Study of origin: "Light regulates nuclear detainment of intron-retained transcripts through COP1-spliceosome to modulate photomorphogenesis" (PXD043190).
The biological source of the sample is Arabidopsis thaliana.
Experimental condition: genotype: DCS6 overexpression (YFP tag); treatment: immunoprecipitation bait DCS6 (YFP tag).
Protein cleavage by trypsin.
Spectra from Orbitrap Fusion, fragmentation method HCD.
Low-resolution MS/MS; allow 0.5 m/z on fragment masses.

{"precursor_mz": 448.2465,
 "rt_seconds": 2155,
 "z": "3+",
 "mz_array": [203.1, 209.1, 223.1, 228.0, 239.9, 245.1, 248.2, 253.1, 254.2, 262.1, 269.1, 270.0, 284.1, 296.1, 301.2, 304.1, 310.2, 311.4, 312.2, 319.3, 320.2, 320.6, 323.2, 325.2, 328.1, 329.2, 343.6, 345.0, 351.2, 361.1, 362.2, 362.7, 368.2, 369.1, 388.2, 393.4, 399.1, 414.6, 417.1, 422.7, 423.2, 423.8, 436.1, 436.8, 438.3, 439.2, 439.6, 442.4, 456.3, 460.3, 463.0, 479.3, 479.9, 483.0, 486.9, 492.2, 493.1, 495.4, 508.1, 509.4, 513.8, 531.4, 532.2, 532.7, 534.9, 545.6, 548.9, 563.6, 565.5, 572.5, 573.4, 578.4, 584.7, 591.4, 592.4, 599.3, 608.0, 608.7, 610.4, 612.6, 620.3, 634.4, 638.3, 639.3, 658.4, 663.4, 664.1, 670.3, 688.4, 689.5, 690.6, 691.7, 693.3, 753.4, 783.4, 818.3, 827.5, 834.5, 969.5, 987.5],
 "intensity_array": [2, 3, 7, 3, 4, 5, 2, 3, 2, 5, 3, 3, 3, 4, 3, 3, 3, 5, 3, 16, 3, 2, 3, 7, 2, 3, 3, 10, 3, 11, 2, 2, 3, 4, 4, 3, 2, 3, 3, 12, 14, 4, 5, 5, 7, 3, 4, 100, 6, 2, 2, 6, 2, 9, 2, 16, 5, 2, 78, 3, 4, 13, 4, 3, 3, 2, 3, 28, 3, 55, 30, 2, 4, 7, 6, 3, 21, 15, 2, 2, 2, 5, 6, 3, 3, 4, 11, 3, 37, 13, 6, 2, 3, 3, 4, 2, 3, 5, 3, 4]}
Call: QAEGLRPVMVSR
Conf.: 0.99
Also possible: n/a
Precursor mass error: -0.8 ppm | Matched intensity: 55% | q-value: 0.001 | Order not fixed by the main ion series: G4-L5, P7-V8, S11-R12
Interpreted peaks: 262.1 [y(2)], 361.1 [y(3)], 492.2 [y(4)], 688.4 [y(6)], 345.0 [y(6)++], 423.2 [y(7)++], 508.1 [y(9)++], 572.5 [y(10)++], 608.0 [y(11)++], 329.2 [b(3)], 563.6 [y(10)-H2O++], 319.3 [b(6)-H2O++], 483.0 [b(9)-H2O++], 442.4 [precursor-H2O+++], 362.2 [y(3) isotope], 493.1 [y(4) isotope], 689.5 [y(6) isotope]